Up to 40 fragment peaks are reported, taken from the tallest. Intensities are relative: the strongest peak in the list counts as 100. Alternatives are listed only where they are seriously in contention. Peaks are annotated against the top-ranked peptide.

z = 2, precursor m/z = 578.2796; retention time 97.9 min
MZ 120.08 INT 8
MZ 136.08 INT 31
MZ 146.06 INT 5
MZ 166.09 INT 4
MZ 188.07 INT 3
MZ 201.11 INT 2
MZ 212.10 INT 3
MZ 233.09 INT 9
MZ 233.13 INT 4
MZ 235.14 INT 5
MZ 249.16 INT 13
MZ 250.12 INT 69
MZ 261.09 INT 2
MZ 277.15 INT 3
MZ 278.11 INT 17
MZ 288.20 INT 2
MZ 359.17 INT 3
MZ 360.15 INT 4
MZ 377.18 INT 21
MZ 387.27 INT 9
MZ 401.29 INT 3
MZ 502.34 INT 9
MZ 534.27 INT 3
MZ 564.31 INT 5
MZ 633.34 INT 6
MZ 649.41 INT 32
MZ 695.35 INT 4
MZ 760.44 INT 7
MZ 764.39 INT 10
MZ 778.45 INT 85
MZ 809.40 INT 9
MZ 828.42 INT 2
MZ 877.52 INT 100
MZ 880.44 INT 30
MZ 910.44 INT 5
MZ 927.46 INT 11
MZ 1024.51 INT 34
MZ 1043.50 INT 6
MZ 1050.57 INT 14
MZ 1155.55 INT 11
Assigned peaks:
| m/z | ion |
|---|---|
| 387.27 | y3 |
| 764.39 | y6 |
| 927.46 | y7 |
| 1024.51 | y8 |
| 910.44 | y7-NH3 |
| 201.11 | a2 |
| 1155.55 | prec |
| 120.08 | imm F |
| 136.08 | imm Y |
Peptide: MPYDFDIRV
Probability: 0.99
PTMs: none; Chemical formula: C53H78N12O15S; Theoretical neutral mass: 1154.5430 Da; Precursor error: +1.4 ppm; Intensity explained: 20%; Bond coverage: 4 of 8; Protein's organism: Homo sapiens; Residues whose order the peaks leave open: D4-D6, I7-V9
Probable co-eluting peptide: NYVEFTRIL/2 at m/z 577.81, with b2 278.11, b3 377.18, y3 401.29, y4 502.34, y5 649.41, y6 778.45, y7 877.52

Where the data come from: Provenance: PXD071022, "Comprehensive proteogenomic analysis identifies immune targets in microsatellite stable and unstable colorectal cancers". Taxonomy: Homo sapiens. Sample details: material: primary tumor tissue (colon); clinical group: colorectal adenocarcinoma; extract: HLA class I peptides (W6/32 immunoprecipitation). The workflow contained no protease digestion step. The spectra were recorded on Orbitrap Ascend.